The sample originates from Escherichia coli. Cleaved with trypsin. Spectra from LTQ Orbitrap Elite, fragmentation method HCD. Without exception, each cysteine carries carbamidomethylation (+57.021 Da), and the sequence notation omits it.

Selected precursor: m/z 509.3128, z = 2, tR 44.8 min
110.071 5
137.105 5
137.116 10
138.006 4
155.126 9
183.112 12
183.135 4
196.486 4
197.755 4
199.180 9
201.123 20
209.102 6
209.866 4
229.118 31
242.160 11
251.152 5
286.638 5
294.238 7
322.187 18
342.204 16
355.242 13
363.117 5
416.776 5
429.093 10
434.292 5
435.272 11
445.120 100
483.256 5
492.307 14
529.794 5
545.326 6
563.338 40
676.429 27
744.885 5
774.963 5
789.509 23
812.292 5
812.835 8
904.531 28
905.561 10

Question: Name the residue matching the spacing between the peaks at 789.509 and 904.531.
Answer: The difference is 115.022, which corresponds to aspartate (D), residue mass 115.027.

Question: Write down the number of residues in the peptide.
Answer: Length: 9 residues.

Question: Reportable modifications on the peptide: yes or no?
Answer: Yes, specifically a heavy SILAC label on K9.

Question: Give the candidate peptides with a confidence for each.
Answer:
1. IDILIGTHK(+8) (prob. 99%)

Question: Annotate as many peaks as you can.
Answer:
y5 563.338
b2 229.118
y8 904.531
y7 789.509
a2 201.123
b3 342.204
y1-H2O 137.116
y1 155.126
y5-H2O 545.326
imm. H 110.071

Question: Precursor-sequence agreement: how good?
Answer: theoretical_mz=509.3128; error=+0.1 ppm.